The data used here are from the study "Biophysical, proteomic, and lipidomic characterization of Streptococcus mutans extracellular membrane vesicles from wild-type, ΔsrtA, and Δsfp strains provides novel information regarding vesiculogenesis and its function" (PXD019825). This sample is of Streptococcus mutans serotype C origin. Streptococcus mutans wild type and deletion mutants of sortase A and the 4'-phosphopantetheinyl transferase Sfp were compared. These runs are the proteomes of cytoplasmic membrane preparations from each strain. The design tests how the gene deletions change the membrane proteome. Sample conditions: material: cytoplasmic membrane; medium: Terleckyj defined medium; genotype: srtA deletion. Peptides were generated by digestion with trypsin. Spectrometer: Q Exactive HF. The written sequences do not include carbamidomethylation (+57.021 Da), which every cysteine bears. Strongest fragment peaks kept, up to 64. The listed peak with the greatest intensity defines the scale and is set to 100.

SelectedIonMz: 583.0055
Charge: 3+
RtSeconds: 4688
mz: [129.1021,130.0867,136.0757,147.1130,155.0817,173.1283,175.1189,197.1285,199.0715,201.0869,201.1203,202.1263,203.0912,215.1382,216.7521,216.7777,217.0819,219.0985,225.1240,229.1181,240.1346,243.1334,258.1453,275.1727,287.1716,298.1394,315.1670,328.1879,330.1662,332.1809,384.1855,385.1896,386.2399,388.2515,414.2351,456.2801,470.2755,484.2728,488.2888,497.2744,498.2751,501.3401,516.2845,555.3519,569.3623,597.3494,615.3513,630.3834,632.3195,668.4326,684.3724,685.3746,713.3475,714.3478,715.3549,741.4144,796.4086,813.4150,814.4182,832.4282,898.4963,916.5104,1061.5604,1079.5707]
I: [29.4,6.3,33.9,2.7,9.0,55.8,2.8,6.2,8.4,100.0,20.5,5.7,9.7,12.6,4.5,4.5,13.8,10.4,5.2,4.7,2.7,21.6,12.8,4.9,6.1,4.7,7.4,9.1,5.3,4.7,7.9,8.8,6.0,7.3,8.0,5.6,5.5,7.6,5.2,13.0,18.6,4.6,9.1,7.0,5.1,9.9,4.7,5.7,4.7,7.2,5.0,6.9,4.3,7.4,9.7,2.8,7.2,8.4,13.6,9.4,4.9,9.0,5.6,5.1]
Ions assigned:
147.1130 y1
275.1727 y2
388.2515 y3
501.3401 y4
630.3834 y5
916.5104 y8
1079.5707 y9
456.2801 b4
555.3519 b5
668.4326 b6
129.1021 y1-H2O
130.0867 y1-NH3
258.1453 y2-NH3
741.4144 y6-NH3
898.4963 y8-H2O
1061.5604 y9-H2O
136.0757 Imm-Y
Peptide matches:
#1 VKLDVIYGTQELLQK (prob. 99%)
Modified residues: none
Formula: C80H135N19O24
Theoretical neutral mass: 1745.9927 Da
Matched intensity: 23%
Cleavages seen: 9 of 14
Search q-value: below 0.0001
Protein: HPr kinase/phosphorylase (hprK, Q9ZA56)
Protein's organism: Streptococcus mutans
Neutral mass: 1745.995 Da
Order not shown by the fragments: V1-D4, G8-Q10